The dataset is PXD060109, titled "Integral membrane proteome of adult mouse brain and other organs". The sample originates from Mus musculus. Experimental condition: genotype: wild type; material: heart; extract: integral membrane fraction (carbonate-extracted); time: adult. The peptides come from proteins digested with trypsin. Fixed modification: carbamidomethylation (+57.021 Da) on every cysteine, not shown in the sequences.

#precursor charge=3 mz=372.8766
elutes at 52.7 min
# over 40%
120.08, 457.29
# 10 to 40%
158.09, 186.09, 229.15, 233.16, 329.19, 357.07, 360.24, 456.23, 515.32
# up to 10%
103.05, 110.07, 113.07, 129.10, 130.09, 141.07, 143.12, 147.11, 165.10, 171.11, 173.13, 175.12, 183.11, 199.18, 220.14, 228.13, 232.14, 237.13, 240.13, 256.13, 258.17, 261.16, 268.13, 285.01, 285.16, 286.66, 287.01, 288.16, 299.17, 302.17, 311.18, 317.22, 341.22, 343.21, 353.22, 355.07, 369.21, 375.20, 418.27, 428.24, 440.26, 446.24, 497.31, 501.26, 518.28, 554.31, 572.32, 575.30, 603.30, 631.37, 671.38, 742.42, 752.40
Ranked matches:
1. FLNAVDPGRK (0.99)
Mods: none | Chemical formula: C50H81N15O14 | Theoretical neutral mass: 1115.6087 Da | Error: -0.7 ppm | Explained intensity: 67% | Cleavages seen: 7 of 9 | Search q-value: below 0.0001 | From protein: Spectrin alpha chain, erythrocytic 1 (Spta1, P08032) | Species: Mus musculus | Observed mass: 1115.608 Da
Assignments:
120.08	imm F
129.10	y1-H2O
130.09	y1-NH3
143.12	internal AV-CO
147.11	y1
158.09	internal NA-CO
171.11	internal AV
186.09	internal NA
228.13	internal LN
229.15	y4++
233.16	a2
261.16	b2
285.16	internal NAV
286.66	y5++
299.17	internal LNA
311.18	internal PGR
343.21	y3-NH3
360.24	y3
375.20	b3
440.26	y4-NH3
446.24	b4
457.29	y4
554.31	y5-H2O
572.32	y5
671.38	y6
742.42	y7